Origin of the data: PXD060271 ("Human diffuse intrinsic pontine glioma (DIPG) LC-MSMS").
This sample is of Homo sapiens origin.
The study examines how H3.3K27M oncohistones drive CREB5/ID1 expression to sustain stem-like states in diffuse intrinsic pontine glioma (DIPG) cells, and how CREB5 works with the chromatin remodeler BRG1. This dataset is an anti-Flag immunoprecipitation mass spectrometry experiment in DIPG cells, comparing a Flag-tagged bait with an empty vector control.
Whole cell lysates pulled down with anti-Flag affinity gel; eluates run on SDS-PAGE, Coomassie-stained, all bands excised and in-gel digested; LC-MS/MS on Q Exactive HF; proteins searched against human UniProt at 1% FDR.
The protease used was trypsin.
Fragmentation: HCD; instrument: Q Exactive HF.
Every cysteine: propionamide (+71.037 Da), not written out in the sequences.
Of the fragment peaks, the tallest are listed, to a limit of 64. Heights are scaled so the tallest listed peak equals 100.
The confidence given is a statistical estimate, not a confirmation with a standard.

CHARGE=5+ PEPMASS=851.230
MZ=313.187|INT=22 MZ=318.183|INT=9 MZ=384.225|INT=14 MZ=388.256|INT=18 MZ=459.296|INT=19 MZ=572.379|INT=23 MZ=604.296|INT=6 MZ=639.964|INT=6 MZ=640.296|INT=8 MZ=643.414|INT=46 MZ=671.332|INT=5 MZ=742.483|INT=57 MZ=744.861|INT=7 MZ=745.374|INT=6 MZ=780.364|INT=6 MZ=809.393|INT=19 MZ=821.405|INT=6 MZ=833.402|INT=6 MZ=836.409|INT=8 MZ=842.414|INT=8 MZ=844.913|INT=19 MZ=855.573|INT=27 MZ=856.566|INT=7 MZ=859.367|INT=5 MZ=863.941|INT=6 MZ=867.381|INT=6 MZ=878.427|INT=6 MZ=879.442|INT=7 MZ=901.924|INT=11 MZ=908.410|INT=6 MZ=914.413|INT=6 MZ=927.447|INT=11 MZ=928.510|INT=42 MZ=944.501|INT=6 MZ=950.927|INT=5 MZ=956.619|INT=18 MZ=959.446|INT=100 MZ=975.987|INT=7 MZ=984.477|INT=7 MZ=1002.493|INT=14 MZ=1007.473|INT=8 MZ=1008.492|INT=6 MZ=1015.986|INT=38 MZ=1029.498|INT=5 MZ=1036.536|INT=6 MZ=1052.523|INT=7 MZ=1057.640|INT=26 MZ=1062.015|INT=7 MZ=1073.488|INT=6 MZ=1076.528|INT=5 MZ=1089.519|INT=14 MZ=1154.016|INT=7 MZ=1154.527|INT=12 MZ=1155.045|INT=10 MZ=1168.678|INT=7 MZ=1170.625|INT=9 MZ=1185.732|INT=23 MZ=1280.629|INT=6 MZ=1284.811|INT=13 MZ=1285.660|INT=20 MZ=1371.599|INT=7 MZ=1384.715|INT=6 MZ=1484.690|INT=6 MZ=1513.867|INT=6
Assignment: AIQAYGM[Oxidation]KPHDIFEANDLFENGNM[Oxidation]TQVQTTLVALAGLAK [firm]
Elemental formula: C187H295N49O60S2
Calculated monoisotopic mass: 4251.0980 Da
Bond coverage: 20 of 38
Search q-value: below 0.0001
Protein match: Calponin-3 (CNN3, Q15417)
Location: 92-130
Organism: Homo sapiens
Neutral mass: 4251.114 Da
Fragment ions:
* 313.187 = b3
* 384.225 = b4
* 388.256 = y4
* 459.296 = y5
* 572.379 = y6
* 639.964 = b17^3
* 640.296 = b17^3+i
* 643.414 = y7
* 671.332 = b12^2
* 742.483 = y8
* 744.861 = b13^2
* 809.393 = b14^2
* 836.409 = b15-NH3^2
* 844.913 = b15^2
* 855.573 = y9
* 879.442 = b8
* 901.924 = b16^2
* 950.927 = b17-NH3^2
* 956.619 = y10
* 959.446 = b17^2
* 1007.473 = b18-NH3^2
* 1015.986 = b18^2
* 1089.519 = b19^2
* 1168.678 = y12-NH3
* 1185.732 = y12
* 1284.811 = y13
* 1484.690 = b26^2